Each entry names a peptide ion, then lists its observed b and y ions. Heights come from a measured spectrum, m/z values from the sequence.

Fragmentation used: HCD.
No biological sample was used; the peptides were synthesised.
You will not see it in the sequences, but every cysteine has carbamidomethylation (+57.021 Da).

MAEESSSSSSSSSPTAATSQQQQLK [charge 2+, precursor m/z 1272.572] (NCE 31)
    203.085|3 b2
    332.127|2 b3
    388.255|19 y3
    461.170|26 b4
    516.314|12 y4
    548.202|9 b5
    644.373|3 y5
    722.266|7 b7
    772.431|1 y6
    859.463|19 y7
    896.330|4 b9
    960.511|30 y8
    1031.548|52 y9
    1042.491|5 y21++
    1102.585|22 y10
    1157.426|19 b12
    1203.633|17 y11
    1300.686|100 y12
    1387.718|63 y13
    1474.750|13 y14
    1561.782|16 y15
    1648.814|2 y16
    1735.846|3 y17
    1822.878|4 y18
    1900.771|9 b20

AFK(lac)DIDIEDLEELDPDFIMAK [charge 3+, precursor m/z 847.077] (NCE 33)
    147.113|32 y1
    218.150|27 y2
    349.190|30 y3
    411.215|13 y7++
    419.229|20 b3
    462.274|24 y4
    534.256|32 b4
    609.343|20 y5
    647.340|19 b5
    762.367|38 b6
    821.423|100 y7
    875.451|20 b7
    936.450|36 y8
    1049.534|23 y9
    1119.520|29 b9
    1178.576|16 y10

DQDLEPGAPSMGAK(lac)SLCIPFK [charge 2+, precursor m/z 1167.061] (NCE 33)
    147.113|18 y1
    244.093|37 b2
    359.120|100 b3
    391.234|69 y3
    472.204|8 b4
    826.358|9 b8

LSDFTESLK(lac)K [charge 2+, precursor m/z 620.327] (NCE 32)
    147.113|51 y1
    201.123|99 b2
    316.150|67 b3
    347.229|85 y2
    460.313|24 y3
    462.755|4 y7++
    463.219|5 b4
    547.274|3 b9++
    547.345|60 y4
    676.388|80 y5
    693.309|6 b6
    777.435|100 y6
    780.341|1 b7
    893.425|10 b8
    924.504|51 y7
    1039.531|95 y8
    1093.541|3 b9
    1126.563|81 y9

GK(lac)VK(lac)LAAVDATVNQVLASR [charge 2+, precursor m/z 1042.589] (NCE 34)
    175.119|26 y1
    258.145|63 b2
    262.151|9 y2
    333.188|14 y3
    357.213|36 b3
    446.272|16 y4
    545.341|8 y5
    557.329|20 b4
    670.413|10 b5
    673.399|7 y6
    741.451|8 b6
    787.442|17 y7
    812.488|11 b7
    886.510|13 y8
    911.556|11 b8
    987.558|22 y9
    1058.595|54 y10
    1173.622|96 y11
    1272.691|64 y12
    1343.728|77 y13
    1411.779|6 b13
    1414.765|100 y14
    1527.849|48 y15
    1727.965|15 y16
    1827.033|5 y17

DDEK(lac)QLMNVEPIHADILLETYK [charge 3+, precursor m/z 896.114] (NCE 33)
    147.113|31 y1
    231.061|34 b2
    310.176|25 y2
    360.104|29 b3
    411.224|24 y3
    540.266|20 y4
    560.220|41 b4
    601.824|30 y10++
    653.350|23 y5
    688.278|11 b5
    706.893|72 y12++
    766.435|12 y6
    801.362|14 b6
    877.970|31 y15++
    943.490|32 y16++
    994.546|19 y8
    1000.032|36 y17++
    1064.061|13 y18++
    1065.583|50 y9
    1202.642|32 y10
    1412.778|100 y12
    1541.821|26 y13

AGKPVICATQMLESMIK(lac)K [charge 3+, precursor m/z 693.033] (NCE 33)
    129.066|4 b2
    147.113|26 y1
    257.161|12 b3
    283.687|2 b6++
    347.229|100 y2
    354.214|5 b4
    453.282|19 b5
    460.313|36 y3
    566.366|53 b6
    591.353|19 y4
    678.385|79 y5
    807.428|85 y6
    920.512|71 y7
    965.994|2 b17++
    1051.553|49 y8
    1179.611|15 y9
    1280.659|7 y10
    1351.696|3 y11